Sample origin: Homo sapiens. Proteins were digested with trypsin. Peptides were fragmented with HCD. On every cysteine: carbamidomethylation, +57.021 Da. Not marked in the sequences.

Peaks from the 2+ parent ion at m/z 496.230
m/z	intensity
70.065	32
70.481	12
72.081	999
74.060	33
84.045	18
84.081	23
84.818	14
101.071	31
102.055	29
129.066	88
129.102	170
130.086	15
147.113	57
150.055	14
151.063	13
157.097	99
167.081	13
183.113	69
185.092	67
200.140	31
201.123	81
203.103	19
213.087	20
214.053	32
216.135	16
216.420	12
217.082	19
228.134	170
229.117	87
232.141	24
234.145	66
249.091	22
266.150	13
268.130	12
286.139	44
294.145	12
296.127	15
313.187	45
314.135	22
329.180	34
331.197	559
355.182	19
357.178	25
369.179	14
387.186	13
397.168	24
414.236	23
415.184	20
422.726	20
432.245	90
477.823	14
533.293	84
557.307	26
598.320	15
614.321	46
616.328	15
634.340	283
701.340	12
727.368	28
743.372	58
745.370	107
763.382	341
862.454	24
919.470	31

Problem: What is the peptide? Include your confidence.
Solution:
#1 TM[Oxidation]EGPVEGR (confidence 95%)

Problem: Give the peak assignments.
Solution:
ion	m/z
imm P	70.065
imm V	72.081
a1	74.060
imm E-H2O	84.045
imm E	102.055
b2-CH4SO	185.092
y2	232.141
b2	249.091
internal VEG-H2O	268.130
internal VEG	286.139
b3-CH4SO	314.135
y5	557.307
y7	743.372
Apparently also in the isolation window: AGVETTTPSK (2+), giving b2 129.066, y1 147.113, b3 228.134, y2 234.145, y3 331.197, b4 357.178, y4 432.245, y5 533.293, y6 634.340, y7 763.382, y8 862.454, y9 919.470